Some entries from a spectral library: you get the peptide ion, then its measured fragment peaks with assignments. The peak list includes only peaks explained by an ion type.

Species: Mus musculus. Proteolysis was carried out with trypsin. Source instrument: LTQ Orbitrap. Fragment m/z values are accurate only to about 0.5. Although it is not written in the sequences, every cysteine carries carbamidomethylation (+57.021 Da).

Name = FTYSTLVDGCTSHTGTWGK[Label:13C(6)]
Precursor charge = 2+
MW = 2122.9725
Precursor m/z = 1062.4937
#mass,Abundance,assignment
396.32,7.4,y3
554.17,12.8,y5
655.31,15.4,y6
695.12,10.6,b6-H2O
713.05,9.1,b6
792.26,11.9,y7
794.23,13.2,b7-H2O
856.78,11.2,y16^2
879.10,12.5,y8
927.23,17.2,b8
929.44,7.3,y17-H2O^2
938.29,13.2,y17^2
980.33,15.4,y9
1053.47,7.2,precursor-H2O^2
1140.39,7.8,y10
1179.41,18.9,y11-H2O
1180.43,9.2,y11-H2O 13C
1197.44,100.0,y11
1198.40,33.1,y11 13C
1294.38,14.3,y12-H2O
1295.33,8.3,y12-H2O 13C
1312.29,77.4,y12
1313.40,32.3,y12 13C
1393.45,8.1,y13-H2O
1411.40,51.1,y13
1412.46,18.8,y13 13C
1469.39,12.0,b13
1470.47,7.2,b13 13C
1524.45,15.1,y14
1570.46,9.0,b14
1728.44,7.5,b16
Estimated probability: 99%